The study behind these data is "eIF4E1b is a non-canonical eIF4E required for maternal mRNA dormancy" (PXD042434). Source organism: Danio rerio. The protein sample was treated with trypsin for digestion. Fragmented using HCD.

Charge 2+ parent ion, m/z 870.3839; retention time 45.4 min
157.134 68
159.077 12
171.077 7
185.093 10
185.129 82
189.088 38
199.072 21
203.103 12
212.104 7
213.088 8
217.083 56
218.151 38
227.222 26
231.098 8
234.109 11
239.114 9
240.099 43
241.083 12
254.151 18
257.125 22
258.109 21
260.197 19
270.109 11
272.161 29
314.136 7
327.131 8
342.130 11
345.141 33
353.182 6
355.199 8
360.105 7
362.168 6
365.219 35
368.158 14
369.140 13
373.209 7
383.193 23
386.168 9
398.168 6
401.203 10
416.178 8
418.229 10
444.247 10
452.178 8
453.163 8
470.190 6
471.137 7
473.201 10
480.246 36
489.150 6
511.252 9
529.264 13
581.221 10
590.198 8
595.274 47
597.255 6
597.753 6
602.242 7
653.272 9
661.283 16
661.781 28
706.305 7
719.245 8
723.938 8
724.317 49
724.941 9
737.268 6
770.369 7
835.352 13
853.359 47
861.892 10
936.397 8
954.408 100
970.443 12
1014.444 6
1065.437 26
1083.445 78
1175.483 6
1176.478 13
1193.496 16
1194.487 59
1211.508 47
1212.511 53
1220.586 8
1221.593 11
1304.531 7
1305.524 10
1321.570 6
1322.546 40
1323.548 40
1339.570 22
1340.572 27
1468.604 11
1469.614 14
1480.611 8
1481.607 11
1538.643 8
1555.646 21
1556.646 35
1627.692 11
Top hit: LASEQQETEEDDFAK - 0.99
Calculated mass: 1738.7534 Da | Explained intensity: 77% | Organism: Danio rerio | Precursor neutral mass: 1738.753 Da | Residues the ladder does not order: L1-A2, A14-K15
Ion assignments: y8 954.408 | b2 185.129 | y9 1083.445 | a2 157.134 | y10-NH3 1194.487 | SE internal 217.083 | y10 M+1 1212.511 | y6 724.317 | y7 853.359 | y5 595.274 | y10 1211.508 | EQ-H2O internal 240.099 | y11-NH3 M+1 1323.548 | y11-NH3 1322.546 | SE-CO internal 189.088 | y2 218.151 | y4 480.246 | y3 365.219 | y13 M+1 1556.646 | SEQ internal 345.141 | b3 272.161 | y11 M+1 1340.572 | y9-H2O 1065.437 | b4-H2O 383.193 | y11 1339.570 | QQ internal 257.125 | y13 1555.646 | EQ internal 258.109 | SE-H2O internal 199.072 | b3-H2O 254.151 | y10-H2O 1193.496 | y11-H2O^2 661.283 | y12 M+1 1469.614 | EQQ-H2O internal 368.158 | b5 529.264 | y7-H2O 835.352 | ET-CO internal 203.103 | AS internal 159.077 | y12 1468.604 | b4 401.203 | SEQQ internal 473.201 | b5-H2O 511.252 | EQQ internal 386.168 | y8-H2O 936.397 | ASEQ internal 416.178 | ET-H2O internal 213.088 | SEQ-H2O internal 327.131 | ET internal 231.098 | EDD internal 360.105 | y6-H2O 706.305 | a4 373.209 | y10-H2O^2 M+1 597.753 | y10-H2O^2 597.255 | EEDD internal 489.150